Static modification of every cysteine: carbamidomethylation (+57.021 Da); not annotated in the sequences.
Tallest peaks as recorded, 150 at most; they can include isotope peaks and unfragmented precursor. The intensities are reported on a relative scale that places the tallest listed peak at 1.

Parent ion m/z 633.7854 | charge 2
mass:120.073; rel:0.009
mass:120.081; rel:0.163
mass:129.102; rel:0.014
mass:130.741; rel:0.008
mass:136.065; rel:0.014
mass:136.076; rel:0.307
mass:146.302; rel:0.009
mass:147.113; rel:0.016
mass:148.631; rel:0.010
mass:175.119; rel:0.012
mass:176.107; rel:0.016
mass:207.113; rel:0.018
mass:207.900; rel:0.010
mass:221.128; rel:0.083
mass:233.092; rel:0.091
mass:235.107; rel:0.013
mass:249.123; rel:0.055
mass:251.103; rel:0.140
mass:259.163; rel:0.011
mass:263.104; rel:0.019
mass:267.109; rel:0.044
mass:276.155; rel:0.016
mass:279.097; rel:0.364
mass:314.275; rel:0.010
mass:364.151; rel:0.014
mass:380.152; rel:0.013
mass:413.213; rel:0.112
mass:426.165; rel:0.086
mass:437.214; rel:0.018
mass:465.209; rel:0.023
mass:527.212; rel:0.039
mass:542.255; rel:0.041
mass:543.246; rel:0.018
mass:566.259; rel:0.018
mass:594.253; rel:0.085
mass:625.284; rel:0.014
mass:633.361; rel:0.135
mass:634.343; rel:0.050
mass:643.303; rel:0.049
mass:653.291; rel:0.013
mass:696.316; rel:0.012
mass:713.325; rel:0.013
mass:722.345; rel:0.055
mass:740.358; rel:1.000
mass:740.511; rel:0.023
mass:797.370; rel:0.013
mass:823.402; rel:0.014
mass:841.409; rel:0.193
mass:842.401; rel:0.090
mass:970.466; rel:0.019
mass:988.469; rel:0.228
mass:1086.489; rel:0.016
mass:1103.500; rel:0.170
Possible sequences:
1. YDFTPTEHEK | confident
PTMs: none
Calculated mass: 1265.5564 Da
Precursor error: -0.1 ppm
Intensity explained: 84%
Cleavages seen: 9 of 9
Neutral mass: 1265.556 Da
Labelled peaks: 120.08 [imm(F)], 129.10 [y1-H2O], 136.08 [imm(Y)], 147.11 [y1], 221.13 [internal-FT-CO], 235.11 [internal-DF-CO], 249.12 [internal-FT], 251.10 [a2], 263.10 [internal-DF], 267.11 [internal-EH], 276.16 [y2], 279.10 [b2], 364.15 [internal-DFT], 413.21 [y3], 426.17 [b3], 465.21 [internal-PTEH], 527.21 [b4], 542.26 [y4], 543.25 [y9-H2O²⁺], 594.25 [internal-PTEHE], 643.30 [y5], 722.35 [y6-H2O], 740.36 [y6], 841.41 [y7], 970.47 [y8-H2O], 988.47 [y8], 1103.50 [y9]

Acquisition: The study's record names Spodoptera frugiperda and Trichoplusia ni. The sample: strain: High Five; material: cells; extract: tryptic peptides, high pH reversed-phase prefractionated; method: MaxQuant Andromeda peak list, HCD FTMS. Protein digestion was performed with trypsin. Fragment m/z values are singly charged equivalents where a charge could be assigned, and as recorded otherwise.